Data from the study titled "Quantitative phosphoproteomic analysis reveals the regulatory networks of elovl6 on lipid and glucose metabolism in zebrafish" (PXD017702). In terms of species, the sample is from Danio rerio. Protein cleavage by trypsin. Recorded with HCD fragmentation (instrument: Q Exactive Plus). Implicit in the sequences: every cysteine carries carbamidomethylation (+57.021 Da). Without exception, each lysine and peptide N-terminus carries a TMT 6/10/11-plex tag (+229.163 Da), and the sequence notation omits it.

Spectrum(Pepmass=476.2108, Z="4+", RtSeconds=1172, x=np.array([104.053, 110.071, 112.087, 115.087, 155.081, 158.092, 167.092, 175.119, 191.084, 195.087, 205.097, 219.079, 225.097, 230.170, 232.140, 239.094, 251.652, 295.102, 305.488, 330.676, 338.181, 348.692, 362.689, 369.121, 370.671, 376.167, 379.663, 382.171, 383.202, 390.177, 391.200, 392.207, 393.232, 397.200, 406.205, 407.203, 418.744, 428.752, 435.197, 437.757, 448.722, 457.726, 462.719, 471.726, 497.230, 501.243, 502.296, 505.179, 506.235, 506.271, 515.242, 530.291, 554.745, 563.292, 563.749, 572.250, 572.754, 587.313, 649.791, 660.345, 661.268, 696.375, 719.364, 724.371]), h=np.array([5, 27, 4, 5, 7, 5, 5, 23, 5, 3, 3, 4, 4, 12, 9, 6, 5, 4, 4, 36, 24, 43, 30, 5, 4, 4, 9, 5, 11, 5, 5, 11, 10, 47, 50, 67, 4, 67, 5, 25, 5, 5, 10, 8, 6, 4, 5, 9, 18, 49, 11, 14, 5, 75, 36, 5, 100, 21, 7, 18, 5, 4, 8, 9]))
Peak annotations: b(8)^2 572.754 | y(5)-H3PO4 563.292 | y(3)-H3PO4 407.203 | b(5)^2 406.205 | y(4)-H3PO4 506.271 | b(5)-H2O^2 397.200 | y(6)-H3PO4^2 330.676 | b(8)-H2O^2 563.749 | b(4)^2 362.689 | Imm-H 110.071 | y(2) 338.181 | y(1) 175.119 | b(3) 587.313 | y(6)-H3PO4 660.345 | b(7)-H2O^2 506.235 | b(2) 530.291 | cleaved tag 230.170 | b(7)^2 515.242 | b(6)-H2O^2 462.719 | b(1) 393.232 | b(4) 724.371 | y(6)^2 379.663 | y(3) 505.179 | b(6)^2 471.726 | b(10)^2 649.791 | internal PG 155.081 | y(9)-H3PO4^2 497.230 | y(1)-NH3 158.092 | Imm-M 104.053 | b(8)^3 382.171 | y(5) 661.268 | internal SM-CO 191.084 | a(2) 502.296 | internal HG-CO 167.092 | Imm-R-NH3 112.087 | internal SM 219.079 | a(4) 696.375 | internal HS 225.097 | internal HG 195.087
Ranked matches:
#1 YHGHSMSDPGVS(ph)YR, very high, 99%
Molecular formula: C76[13C]4H118N22[15N]O27PS | Calculated monoisotopic mass: 1900.8130 Da | Bond coverage: 13 of 13